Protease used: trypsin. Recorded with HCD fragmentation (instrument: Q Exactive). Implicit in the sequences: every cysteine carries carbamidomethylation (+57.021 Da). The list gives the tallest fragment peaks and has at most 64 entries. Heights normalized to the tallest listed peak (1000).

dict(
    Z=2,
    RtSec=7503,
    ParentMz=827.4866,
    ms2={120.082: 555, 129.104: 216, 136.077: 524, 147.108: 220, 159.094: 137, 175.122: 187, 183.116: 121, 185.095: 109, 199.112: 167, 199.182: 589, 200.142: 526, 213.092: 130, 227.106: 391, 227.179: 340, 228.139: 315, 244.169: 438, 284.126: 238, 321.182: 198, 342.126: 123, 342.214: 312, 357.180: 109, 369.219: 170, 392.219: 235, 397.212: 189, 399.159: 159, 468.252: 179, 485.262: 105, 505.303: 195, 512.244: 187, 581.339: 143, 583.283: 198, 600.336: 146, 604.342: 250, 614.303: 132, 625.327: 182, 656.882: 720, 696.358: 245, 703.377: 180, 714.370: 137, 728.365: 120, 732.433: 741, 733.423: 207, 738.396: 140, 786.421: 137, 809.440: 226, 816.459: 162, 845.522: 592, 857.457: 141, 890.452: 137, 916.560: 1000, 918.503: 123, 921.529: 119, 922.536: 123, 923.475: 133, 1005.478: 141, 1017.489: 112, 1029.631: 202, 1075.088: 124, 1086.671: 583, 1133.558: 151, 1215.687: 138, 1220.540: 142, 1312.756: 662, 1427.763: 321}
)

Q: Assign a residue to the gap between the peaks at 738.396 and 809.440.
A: The residue mass of alanine (A) is 71.037, which matches the gap of 71.044.

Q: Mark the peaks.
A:
m/z 321.182: y3
m/z 392.219: y4
m/z 505.303: y5
m/z 732.433: y8
m/z 845.522: y9
m/z 916.560: y10
m/z 1029.631: y11
m/z 1086.671: y12
m/z 1215.687: y13
m/z 1312.756: y14
m/z 656.882: y14²⁺
m/z 1427.763: y15
m/z 227.179: b2
m/z 625.327: b6
m/z 738.396: b7
m/z 809.440: b8
m/z 922.536: b9
m/z 129.104: y1-H2O
m/z 199.182: a2
m/z 199.112: internal PE-CO
m/z 227.106: internal PE
m/z 284.126: internal PEG
m/z 397.212: internal PEGL
m/z 468.252: internal PEGLA
m/z 581.339: internal PEGLAL

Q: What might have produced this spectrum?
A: ILDPEGLALGAVIASSK
Est. probability: 0.99

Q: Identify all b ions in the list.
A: b2, b6, b7, b8 and b9.

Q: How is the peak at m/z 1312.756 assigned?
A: The peak at m/z 1312.756 is assigned to y14, which represents the last 14 residues (PEGLALGAVIASSK), charge 1+.

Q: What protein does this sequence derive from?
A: pre-rRNA 2'-O-ribose RNA methyltransferase FTSJ3 (FTSJ3, Q8IY81), residues 662 to 678.

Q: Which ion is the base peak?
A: m/z 916.560 represents y10, namely the last 10 residues (ALGAVIASSK), charge 1+.